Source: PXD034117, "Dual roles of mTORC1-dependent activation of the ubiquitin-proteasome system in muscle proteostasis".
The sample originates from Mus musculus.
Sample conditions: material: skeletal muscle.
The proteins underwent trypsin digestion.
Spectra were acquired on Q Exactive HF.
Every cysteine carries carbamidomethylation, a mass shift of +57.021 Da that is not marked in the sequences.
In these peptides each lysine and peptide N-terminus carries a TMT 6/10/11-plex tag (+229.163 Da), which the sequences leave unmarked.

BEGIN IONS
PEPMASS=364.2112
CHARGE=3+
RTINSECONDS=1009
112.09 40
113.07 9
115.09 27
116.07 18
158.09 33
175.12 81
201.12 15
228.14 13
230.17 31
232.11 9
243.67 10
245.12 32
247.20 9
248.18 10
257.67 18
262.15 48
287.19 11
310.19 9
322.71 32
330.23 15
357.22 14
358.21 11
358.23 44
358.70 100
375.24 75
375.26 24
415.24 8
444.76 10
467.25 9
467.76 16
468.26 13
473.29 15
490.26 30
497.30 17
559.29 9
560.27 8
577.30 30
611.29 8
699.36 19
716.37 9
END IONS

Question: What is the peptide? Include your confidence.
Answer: QRSDLSR (firm)

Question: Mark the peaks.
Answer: {"175.12": "y1", "262.15": "y2", "375.24": "y3", "490.26": "y4", "577.30": "y5", "358.23": "b1", "257.67": "b2(2+)", "358.70": "b4(2+)", "415.24": "b5(2+)", "158.09": "y1-NH3", "245.12": "y2-NH3", "357.22": "y3-H2O", "559.29": "y5-H2O", "560.27": "y5-NH3", "716.37": "y6-NH3", "497.30": "b2-NH3", "699.36": "b4-NH3", "330.23": "a1", "358.21": "parent-H2O(3+)", "201.12": "internal LS", "112.09": "imm R-NH3", "230.17": "whole tag"}

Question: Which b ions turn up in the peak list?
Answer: b1, b2, b4 and b5.

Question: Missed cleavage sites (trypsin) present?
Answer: The peptide has 1, after R2.